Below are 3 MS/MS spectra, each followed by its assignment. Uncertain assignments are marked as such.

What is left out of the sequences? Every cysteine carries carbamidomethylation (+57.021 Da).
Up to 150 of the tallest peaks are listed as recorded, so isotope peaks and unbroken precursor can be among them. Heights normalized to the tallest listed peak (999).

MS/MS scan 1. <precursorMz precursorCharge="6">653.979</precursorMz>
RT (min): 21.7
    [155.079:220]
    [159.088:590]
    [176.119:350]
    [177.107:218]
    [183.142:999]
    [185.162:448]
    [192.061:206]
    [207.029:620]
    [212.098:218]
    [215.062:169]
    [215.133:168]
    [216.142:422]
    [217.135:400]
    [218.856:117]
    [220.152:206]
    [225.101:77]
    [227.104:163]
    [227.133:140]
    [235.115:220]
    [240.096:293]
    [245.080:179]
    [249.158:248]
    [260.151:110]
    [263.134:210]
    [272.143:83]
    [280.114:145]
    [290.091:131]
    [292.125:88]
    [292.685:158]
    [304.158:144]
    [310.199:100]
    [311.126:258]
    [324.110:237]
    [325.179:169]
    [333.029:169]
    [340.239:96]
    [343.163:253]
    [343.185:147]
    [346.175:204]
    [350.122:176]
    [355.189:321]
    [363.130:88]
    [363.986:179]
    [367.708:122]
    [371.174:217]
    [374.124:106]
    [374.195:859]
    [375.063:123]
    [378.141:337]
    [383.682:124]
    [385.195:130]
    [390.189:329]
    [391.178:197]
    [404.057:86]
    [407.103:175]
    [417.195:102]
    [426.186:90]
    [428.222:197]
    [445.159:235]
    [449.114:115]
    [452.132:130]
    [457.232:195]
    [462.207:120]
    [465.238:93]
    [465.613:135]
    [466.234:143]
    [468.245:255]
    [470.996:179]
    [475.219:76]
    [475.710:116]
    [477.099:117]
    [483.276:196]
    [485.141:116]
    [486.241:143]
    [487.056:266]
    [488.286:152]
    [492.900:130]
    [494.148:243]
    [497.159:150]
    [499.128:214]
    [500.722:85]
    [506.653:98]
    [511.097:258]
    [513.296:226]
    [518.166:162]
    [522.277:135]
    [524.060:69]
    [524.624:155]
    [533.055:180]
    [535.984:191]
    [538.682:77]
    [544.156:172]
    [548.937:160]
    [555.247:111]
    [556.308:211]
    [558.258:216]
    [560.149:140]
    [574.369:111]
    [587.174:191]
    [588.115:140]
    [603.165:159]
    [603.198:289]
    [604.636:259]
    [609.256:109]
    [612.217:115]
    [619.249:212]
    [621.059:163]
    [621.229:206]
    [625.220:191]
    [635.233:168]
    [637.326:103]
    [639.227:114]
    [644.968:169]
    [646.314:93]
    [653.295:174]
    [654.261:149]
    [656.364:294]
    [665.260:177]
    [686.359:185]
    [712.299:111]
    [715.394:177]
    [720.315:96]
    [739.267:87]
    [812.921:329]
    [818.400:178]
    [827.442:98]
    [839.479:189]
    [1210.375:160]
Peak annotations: none
Best candidate: unknown

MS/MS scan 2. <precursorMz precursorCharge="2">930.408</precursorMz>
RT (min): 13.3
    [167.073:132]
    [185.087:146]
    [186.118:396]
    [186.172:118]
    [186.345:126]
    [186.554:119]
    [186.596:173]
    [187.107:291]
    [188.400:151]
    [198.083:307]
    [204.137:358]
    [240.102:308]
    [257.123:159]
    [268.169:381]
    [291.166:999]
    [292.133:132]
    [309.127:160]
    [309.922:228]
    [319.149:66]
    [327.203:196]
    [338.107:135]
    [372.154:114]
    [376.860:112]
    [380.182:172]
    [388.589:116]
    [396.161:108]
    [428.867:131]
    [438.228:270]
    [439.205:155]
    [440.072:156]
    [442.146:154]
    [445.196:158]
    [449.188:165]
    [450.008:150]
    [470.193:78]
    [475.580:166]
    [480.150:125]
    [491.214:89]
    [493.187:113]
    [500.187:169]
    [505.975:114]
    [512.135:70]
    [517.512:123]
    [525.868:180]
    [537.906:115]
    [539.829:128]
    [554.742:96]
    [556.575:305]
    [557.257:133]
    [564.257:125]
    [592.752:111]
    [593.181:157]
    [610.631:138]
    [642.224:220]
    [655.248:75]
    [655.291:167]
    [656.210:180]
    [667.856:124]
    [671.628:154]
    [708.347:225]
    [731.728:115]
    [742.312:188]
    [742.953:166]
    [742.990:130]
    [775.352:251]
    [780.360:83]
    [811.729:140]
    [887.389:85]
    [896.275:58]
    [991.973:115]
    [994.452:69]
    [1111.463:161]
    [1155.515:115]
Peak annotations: none
Best candidate: unknown

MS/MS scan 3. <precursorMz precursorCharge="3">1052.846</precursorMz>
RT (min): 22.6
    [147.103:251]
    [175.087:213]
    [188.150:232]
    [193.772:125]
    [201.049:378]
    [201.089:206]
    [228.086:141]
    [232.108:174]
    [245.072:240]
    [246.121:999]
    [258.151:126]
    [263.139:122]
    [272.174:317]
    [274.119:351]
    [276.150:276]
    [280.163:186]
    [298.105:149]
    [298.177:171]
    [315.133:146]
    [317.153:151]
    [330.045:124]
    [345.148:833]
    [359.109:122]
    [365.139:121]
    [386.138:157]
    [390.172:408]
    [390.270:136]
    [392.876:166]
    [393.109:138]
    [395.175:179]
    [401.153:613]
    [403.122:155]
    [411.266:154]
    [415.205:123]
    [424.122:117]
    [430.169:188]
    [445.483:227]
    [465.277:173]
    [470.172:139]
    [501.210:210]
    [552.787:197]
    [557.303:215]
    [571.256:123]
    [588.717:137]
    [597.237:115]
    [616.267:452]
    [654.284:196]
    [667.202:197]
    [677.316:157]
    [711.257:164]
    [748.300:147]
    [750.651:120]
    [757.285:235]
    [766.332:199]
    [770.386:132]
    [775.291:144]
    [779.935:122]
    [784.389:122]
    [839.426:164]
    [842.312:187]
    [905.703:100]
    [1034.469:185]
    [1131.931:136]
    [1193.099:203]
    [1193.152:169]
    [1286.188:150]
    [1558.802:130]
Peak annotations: none
Best candidate: none found

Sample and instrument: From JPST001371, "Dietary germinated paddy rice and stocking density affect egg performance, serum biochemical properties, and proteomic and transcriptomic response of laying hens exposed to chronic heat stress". The sample derives from Gallus gallus. Laying hens under chronic cyclic heat stress were raised at low or high stocking density and fed diets with 0, 74 or 148 g/kg germinated paddy rice in a 2 × 3 factorial design. Serum was sampled at 0, 7 and 14 weeks and analysed by shotgun proteomics to find proteins responding to density and diet. Enzyme used for proteolysis: trypsin.